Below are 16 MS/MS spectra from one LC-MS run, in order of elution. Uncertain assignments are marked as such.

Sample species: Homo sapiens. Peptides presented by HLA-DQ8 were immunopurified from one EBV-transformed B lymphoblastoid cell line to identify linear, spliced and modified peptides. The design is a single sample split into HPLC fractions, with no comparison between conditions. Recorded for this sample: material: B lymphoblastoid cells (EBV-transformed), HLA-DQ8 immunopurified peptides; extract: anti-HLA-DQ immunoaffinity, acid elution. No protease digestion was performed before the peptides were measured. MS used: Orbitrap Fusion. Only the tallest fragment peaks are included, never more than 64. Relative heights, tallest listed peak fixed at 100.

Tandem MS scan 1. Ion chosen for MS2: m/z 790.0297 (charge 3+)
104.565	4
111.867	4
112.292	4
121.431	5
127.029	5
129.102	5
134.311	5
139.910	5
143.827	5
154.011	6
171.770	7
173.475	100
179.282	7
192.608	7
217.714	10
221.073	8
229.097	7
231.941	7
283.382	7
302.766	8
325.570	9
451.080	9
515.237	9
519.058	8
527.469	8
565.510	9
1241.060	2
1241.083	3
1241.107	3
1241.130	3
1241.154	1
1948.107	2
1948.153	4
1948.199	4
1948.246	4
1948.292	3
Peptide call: unidentified

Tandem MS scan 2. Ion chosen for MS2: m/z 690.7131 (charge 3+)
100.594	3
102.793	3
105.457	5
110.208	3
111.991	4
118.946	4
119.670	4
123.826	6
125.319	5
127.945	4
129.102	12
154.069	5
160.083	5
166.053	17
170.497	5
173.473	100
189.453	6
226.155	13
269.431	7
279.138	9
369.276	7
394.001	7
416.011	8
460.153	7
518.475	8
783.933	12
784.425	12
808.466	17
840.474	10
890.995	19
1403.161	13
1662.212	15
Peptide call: KDFKEQVIHHFVAVILM(+15.99)
Probability: 90%
Next best: none close
Precursor mass error: +2.1 ppm
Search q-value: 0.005
Marked peaks:
* 166.053 = y1
* 279.138 = y2
* 808.466 = y7
* 840.474 = y14²⁺

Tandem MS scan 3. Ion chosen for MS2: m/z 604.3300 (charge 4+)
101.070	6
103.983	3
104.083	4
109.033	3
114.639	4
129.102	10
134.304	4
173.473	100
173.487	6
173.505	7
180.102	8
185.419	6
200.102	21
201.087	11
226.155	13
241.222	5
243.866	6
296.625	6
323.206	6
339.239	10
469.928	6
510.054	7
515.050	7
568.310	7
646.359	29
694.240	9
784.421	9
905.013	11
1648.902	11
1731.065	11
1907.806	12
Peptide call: unidentified

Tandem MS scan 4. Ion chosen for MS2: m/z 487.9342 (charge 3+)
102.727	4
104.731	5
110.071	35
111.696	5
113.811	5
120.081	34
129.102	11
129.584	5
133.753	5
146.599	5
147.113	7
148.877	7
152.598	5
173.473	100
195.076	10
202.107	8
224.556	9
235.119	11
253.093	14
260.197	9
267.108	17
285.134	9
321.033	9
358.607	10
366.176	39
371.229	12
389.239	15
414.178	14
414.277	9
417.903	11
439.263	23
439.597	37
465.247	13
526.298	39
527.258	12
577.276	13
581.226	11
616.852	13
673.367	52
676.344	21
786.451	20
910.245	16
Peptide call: NPHDIVIFHELK
Probability: 99%
Next best: none close
Precursor mass error: +2.2 ppm
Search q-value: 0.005
Marked peaks:
* 147.113 = y1
* 260.197 = y2
* 389.239 = y3
* 526.298 = y4
* 673.367 = y5
* 786.451 = y6
* 577.276 = b5
* 676.344 = b6
* 129.102 = y1-H2O
* 371.229 = y3-H2O
* 195.076 = b2-NH3
* 366.176 = HDI internal
* 414.178 = FHE internal
* 465.247 = HDIV internal
* 527.258 = IFHE internal
* 110.071 = imm H
* 120.081 = imm F

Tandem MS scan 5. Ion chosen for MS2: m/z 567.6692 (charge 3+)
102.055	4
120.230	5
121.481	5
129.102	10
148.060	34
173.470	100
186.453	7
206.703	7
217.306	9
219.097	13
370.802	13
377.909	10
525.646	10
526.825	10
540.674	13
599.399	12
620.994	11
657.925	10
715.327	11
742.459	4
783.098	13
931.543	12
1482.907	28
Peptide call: no peptide assigned

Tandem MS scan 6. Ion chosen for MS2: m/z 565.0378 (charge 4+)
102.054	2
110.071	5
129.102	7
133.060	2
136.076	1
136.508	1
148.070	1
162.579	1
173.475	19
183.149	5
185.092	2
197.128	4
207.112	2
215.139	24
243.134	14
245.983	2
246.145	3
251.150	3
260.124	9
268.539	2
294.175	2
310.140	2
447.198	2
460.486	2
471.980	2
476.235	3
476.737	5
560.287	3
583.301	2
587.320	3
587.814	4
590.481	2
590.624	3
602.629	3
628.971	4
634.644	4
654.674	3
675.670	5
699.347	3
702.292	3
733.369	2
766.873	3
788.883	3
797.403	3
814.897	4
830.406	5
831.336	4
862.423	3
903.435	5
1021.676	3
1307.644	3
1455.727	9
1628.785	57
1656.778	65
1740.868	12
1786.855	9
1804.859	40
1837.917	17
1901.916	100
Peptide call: EILPPDHLNGVKLEM(+15.99)DGHLN
Probability: 90%
Next best: none close
Precursor mass error: +0.5 ppm
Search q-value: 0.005
Marked peaks:
* 133.060 = y1
* 246.145 = y2
* 702.292 = y6
* 831.336 = y7
* 1455.727 = y13
* 1804.859 = y16
* 1901.916 = y17
* 634.644 = y17³⁺
* 476.235 = y17⁴⁺
* 243.134 = b2
* 1740.868 = y16-CH4SO
* 1786.855 = y16-H2O
* 1837.917 = y17-CH4SO
* 102.054 = a1
* 215.139 = a2
* 251.150 = HL internal
* 310.140 = PPD internal
* 447.198 = PPDH internal
* 110.071 = imm H

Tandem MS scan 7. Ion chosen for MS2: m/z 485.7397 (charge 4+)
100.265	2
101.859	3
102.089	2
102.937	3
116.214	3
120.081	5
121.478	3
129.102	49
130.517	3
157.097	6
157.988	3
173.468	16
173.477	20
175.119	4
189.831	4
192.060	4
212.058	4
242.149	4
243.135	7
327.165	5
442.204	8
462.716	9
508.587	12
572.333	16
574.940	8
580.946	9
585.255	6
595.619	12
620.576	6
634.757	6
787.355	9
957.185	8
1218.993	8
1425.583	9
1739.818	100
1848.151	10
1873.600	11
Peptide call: not identified

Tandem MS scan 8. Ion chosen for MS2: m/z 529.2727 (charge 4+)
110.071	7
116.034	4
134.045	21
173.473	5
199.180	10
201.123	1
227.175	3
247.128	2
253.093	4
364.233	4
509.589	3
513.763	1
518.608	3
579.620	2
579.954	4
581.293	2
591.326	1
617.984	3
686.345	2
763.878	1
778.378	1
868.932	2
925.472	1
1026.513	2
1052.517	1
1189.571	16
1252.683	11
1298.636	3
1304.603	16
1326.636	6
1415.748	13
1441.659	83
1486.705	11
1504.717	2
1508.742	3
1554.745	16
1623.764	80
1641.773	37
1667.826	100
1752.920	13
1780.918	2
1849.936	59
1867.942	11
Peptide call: IIHDFQRGLTAYHDISLD
Probability: 98%
Next best: none close
Precursor mass error: +1.2 ppm
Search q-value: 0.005
Marked peaks:
* 134.045 = y1
* 247.128 = y2
* 227.175 = b2
* 364.233 = b3
* 591.326 = b10²⁺
* 1252.683 = b11
* 1415.748 = b12
* 1667.826 = b14
* 1780.918 = b15
* 1867.942 = b16
* 116.034 = y1-H2O
* 1849.936 = b16-H2O
* 925.472 = b16-H2O²⁺
* 199.180 = a2
* 1752.920 = a15
* 201.123 = IS internal
* 253.093 = HD internal
* 110.071 = imm H

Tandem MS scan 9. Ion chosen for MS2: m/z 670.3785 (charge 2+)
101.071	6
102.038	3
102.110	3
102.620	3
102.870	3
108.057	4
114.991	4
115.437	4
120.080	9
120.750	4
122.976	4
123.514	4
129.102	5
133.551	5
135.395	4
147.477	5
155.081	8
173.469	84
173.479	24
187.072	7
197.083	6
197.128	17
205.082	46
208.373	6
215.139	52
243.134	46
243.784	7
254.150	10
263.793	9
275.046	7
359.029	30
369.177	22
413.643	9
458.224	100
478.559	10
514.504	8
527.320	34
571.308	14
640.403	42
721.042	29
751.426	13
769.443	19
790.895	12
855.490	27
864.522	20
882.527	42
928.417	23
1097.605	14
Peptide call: ELLEGKVLPGVDA
Probability: 90%
Next best: none close
Precursor mass error: +2.2 ppm
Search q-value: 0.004
Marked peaks:
* 205.082 = y2
* 458.224 = y5
* 571.308 = y6
* 855.490 = y9
* 243.134 = b2
* 769.443 = b7
* 882.527 = b8
* 187.072 = y2-H2O
* 751.426 = b7-H2O
* 864.522 = b8-H2O
* 215.139 = a2
* 155.081 = PG internal
* 254.150 = PGV internal
* 369.177 = PGVD internal

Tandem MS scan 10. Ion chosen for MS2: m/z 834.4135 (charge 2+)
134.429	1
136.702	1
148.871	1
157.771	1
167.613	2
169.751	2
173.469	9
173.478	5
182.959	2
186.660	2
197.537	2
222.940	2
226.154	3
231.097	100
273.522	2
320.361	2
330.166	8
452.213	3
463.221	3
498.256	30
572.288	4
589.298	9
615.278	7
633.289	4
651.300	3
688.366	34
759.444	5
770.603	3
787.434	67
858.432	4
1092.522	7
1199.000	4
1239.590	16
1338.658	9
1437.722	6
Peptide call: EGTYSLPKSEFVVPD
Probability: 90%
Next best: none close
Precursor mass error: +2.1 ppm
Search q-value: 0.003
Marked peaks:
* 231.097 = y2
* 330.166 = y3
* 651.300 = b6
* 1092.522 = b10
* 1239.590 = b11
* 1338.658 = b12
* 1437.722 = b13
* 633.289 = b6-H2O
* 858.432 = b8-H2O
* 226.154 = PK internal
* 463.221 = SEFV internal
* 589.298 = PKSEF internal
* 688.366 = PKSEFV internal

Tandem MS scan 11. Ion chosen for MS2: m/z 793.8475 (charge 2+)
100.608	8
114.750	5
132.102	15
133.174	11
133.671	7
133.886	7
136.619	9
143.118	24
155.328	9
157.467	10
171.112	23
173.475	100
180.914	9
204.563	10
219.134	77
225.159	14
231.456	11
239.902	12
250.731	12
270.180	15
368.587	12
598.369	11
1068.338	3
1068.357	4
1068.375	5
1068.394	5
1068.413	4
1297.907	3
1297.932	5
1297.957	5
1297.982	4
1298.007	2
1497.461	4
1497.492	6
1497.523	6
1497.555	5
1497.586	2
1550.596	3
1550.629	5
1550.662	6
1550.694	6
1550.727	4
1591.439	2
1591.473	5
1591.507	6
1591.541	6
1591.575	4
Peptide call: GLVMSDDGEFWMSL
Probability: 70%
Next best: something else [30%]
Marked peaks:
* 132.102 = y1
* 219.134 = y2
* 171.112 = b2
* 270.180 = b3
* 143.118 = a2

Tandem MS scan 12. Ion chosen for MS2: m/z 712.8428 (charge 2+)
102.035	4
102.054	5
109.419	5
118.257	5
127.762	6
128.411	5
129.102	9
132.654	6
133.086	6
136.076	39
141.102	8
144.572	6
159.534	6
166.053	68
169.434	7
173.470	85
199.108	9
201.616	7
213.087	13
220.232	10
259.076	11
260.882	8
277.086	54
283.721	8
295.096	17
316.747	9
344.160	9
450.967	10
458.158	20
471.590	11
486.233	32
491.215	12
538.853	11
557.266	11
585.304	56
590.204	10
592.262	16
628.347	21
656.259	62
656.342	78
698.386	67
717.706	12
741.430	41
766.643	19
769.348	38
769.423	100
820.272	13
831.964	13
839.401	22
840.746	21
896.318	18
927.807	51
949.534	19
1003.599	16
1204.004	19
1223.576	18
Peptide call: APPQYVLPTYEM(+15.99)
Probability: 98%
Next best: none close
Precursor mass error: +1.2 ppm
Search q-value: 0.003
Marked peaks:
* 166.053 = y1
* 295.096 = y2
* 458.158 = y3
* 656.259 = y5
* 769.348 = y6
* 557.266 = b5
* 656.342 = b6
* 769.423 = b7
* 277.086 = y2-H2O
* 592.262 = y5-CH4SO
* 141.102 = a2
* 628.347 = a6
* 741.430 = a7
* 486.233 = PPQY internal
* 491.215 = PTYE internal
* 585.304 = PPQYV internal
* 698.386 = PPQYVL internal
* 102.054 = imm E
* 136.076 = imm Y

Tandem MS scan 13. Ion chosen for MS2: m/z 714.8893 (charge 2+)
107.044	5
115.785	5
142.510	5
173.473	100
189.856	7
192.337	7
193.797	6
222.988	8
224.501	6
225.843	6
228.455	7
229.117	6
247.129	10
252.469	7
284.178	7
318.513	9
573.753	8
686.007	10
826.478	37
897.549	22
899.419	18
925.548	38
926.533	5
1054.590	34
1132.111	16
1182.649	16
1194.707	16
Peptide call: IDSLRALGVEQDL
Probability: 90%
Next best: none close
Precursor mass error: +1.4 ppm
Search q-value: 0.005
Marked peaks:
* 247.129 = y2
* 229.117 = b2
* 826.478 = b8
* 925.548 = b9
* 1054.590 = b10
* 1182.649 = b11
* 897.549 = a9

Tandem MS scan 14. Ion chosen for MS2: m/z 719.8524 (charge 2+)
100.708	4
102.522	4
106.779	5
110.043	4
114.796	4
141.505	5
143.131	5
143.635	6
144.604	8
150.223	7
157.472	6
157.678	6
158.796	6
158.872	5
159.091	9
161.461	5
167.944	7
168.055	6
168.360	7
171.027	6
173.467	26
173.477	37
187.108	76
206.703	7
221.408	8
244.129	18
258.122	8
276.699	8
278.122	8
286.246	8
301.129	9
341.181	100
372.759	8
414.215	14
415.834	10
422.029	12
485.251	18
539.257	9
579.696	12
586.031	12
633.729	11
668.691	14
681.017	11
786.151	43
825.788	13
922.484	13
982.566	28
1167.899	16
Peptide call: LNWAVAAGAEDPGPA
Probability: 90%
Next best: none close
Precursor mass error: +1.0 ppm
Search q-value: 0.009
Marked peaks:
* 187.108 = y2
* 244.129 = y3
* 341.181 = y4
* 414.215 = b3
* 485.251 = b4
* 159.091 = imm W

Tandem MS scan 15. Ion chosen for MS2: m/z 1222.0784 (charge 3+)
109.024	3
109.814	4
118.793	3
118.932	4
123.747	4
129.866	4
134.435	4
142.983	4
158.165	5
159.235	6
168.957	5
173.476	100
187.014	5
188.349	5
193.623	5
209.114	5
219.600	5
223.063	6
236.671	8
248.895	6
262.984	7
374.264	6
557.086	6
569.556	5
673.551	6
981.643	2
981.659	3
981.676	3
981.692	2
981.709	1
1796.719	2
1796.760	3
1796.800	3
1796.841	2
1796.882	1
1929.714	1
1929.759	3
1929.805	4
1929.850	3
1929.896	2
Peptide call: unknown

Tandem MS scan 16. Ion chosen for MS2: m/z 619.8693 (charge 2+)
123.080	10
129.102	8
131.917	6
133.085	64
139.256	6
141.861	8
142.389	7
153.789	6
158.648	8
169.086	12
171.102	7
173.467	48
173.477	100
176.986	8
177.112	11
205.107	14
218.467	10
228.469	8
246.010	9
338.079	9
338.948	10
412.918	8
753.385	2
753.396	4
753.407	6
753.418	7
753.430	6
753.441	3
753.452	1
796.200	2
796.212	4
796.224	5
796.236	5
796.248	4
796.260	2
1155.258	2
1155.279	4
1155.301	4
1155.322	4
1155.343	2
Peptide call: unidentified